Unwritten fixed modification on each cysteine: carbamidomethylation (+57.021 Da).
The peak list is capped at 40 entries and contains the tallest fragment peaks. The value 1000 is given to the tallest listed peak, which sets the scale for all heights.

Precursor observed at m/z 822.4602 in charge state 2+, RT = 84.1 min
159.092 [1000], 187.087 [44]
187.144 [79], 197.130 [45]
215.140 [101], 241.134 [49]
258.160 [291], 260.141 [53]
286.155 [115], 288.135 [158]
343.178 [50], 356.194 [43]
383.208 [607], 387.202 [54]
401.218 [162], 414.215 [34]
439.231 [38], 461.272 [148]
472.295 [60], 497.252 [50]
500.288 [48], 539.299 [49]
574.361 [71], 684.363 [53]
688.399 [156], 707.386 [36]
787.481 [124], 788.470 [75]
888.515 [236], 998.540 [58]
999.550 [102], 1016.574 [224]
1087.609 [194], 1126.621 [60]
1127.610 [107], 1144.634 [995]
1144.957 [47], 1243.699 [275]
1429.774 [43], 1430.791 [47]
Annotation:
W immonium	159.092
a(2)	187.144
b(2)-H2O	197.130
b(2)	215.140
internal WV-CO	258.160
internal TW-CO	260.141
internal WV	286.155
internal TW	288.135
internal WVG	343.178
internal VGAQ	356.194
b(3)-H2O	383.208
internal TWV	387.202
b(3)	401.218
internal WVGA	414.215
y(4)	461.272
a(4)	472.295
b(4)	500.288
b(5)-H2O	539.299
y(5)	574.361
y(6)	688.399
y(8)	888.515
y(9)-NH3	999.550
y(9)	1016.574
y(10)	1087.609
y(11)-H2O	1126.621
y(11)-NH3	1127.610
y(11)	1144.634
y(12)	1243.699
y(13)	1429.774
First choice: ITWVGAQTVNINTVK
Confidence: 0.99
Chemical formula: C74H122N20O22 | Calculated mass: 1642.9043 Da | Precursor mass error: +1.0 ppm | Share of listed intensity explained: 90% | Bond coverage: 9 of 14 | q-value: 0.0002 | Source protein: SEA domain-containing protein (RvY_16129-2, A0A1D1VXD7) | Position in protein: 439-453 | Species: Ramazzottius varieornatus | Stretches of unproven order: I1-T2, T8-V9, N12-K15

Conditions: The study's record names Ramazzottius varieornatus and Hypsibius exemplaris. Proteolytic enzyme: trypsin. The instrument in this experiment was Orbitrap Exploris 480; ions were fragmented by HCD.